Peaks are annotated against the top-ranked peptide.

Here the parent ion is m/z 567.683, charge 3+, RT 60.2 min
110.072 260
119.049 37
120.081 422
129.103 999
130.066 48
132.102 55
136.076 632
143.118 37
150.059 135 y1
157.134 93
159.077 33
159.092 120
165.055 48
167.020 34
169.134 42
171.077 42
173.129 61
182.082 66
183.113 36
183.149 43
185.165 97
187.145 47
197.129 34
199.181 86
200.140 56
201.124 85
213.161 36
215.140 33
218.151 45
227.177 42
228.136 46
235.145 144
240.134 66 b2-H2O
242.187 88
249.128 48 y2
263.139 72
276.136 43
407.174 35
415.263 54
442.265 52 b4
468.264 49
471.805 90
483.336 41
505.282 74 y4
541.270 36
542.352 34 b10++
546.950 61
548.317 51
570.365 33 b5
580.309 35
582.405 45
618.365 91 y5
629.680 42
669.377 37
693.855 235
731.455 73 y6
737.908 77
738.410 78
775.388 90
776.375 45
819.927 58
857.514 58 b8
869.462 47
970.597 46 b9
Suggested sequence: KEAIKSSLIILKQVM
P(correct): 90%
Next best: none found
Formula: C77H141N19O21S | Theoretical neutral mass: 1700.0270 Da | Intensity explained: 12% | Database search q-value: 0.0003 | Taxon: Homo sapiens | Residues whose order the peaks leave open: K1-I4, S6-L8, K12-Q13

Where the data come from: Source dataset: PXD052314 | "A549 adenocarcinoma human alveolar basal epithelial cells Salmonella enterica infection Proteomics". Species in the dataset: Escherichia coli and Homo sapiens. Sample conditions: strain: A549; material: cells. Data were acquired on peptides that had not been treated with a protease. Data were collected with HCD fragmentation on Orbitrap Exploris 480.